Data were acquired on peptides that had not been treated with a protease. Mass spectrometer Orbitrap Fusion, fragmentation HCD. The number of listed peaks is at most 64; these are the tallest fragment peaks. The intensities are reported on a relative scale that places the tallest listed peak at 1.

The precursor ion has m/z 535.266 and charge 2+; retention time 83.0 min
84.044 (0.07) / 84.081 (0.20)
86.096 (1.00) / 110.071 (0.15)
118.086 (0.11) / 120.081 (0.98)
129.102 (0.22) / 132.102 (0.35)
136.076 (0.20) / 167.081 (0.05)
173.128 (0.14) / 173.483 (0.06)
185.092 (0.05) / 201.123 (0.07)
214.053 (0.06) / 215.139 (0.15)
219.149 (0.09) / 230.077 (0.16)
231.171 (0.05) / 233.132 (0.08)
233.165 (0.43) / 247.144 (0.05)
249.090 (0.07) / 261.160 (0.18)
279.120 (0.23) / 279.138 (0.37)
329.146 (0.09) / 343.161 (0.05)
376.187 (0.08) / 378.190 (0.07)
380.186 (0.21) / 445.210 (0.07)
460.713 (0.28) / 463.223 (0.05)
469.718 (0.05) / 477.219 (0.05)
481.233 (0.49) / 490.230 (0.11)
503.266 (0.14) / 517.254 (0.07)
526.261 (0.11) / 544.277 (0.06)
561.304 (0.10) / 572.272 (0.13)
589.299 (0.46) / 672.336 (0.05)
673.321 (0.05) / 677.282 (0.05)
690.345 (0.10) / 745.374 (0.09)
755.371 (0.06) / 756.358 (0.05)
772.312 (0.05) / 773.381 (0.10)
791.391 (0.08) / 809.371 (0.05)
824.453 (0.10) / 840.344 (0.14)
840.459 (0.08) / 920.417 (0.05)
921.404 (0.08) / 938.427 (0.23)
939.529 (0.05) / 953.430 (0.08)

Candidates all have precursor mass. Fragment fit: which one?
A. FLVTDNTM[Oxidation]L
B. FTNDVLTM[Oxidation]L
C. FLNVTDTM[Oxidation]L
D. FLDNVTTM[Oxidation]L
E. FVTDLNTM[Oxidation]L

FLDNVTTM[Oxidation]L, listed as D.

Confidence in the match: 99%
Fragment annotation: {"132.102": "y1 +L", "279.138": "y2 +M[Oxidation]", "380.186": "y3 +T", "481.233": "y4 +T", "809.371": "y7 +DNV", "261.160": "b2 +FL", "376.187": "b3 +D", "490.230": "b4 +N", "589.299": "b5 +V", "690.345": "b6 +T", "791.391": "b7 +T", "938.427": "b8 +M[Oxidation]", "215.139": "y2-CH4SO", "463.223": "y4-H2O", "745.374": "y7-CH4SO", "572.272": "b5-NH3", "672.336": "b6-H2O", "673.321": "b6-NH3", "773.381": "b7-H2O", "920.417": "b8-H2O", "921.404": "b8-NH3", "233.165": "a2", "561.304": "a5", "503.266": "precursor-CH4SO++", "526.261": "precursor-H2O++", "173.128": "internal-VT-CO", "201.123": "internal-VT", "230.077": "internal-DN", "249.090": "internal-TM[Oxidation]", "329.146": "internal-DNV", "343.161": "internal-LDN", "86.096": "imm(L/I)", "120.081": "imm(F)"}